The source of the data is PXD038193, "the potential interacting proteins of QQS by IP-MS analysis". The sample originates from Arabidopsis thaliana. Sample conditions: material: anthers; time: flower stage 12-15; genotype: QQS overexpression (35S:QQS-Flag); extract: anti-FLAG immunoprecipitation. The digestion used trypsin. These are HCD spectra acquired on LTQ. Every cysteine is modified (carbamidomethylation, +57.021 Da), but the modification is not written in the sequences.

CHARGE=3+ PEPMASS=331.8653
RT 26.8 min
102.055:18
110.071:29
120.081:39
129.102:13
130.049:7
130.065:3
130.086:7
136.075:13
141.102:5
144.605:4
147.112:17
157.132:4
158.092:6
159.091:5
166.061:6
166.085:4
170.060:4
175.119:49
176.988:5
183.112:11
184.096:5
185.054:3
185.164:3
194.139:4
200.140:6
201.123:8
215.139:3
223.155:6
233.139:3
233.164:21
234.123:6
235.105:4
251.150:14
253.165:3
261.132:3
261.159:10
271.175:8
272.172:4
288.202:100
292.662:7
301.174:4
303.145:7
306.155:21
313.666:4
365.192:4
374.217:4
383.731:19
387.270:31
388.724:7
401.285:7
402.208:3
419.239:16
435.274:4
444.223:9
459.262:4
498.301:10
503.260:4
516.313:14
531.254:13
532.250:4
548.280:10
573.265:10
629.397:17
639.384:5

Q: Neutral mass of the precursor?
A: 992.574 Da, where the mass equals 3 times (m/z − 1.00728).

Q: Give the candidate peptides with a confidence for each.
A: NIHLEVLR (secure)

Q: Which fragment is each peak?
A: y1 +R at 175.119, y2 +L at 288.202, y2++ at 144.605, y3 +V at 387.270, y3++ at 194.139, y4 +E at 516.313, y5 +L at 629.397, y6++ +H at 383.731, b3 +NIH at 365.192, y1-NH3 at 158.092, y2-NH3 at 271.175, y4-H2O at 498.301, a2 at 200.140, int IH-CO at 223.155, int IH at 251.150, immonium E at 102.055, immonium H at 110.071

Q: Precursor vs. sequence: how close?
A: The m/z calculates to 331.8662, so the error is -2.7 ppm.

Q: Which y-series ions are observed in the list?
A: y1, y2, y3, y4, y5 and y6.

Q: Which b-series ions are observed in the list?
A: b3.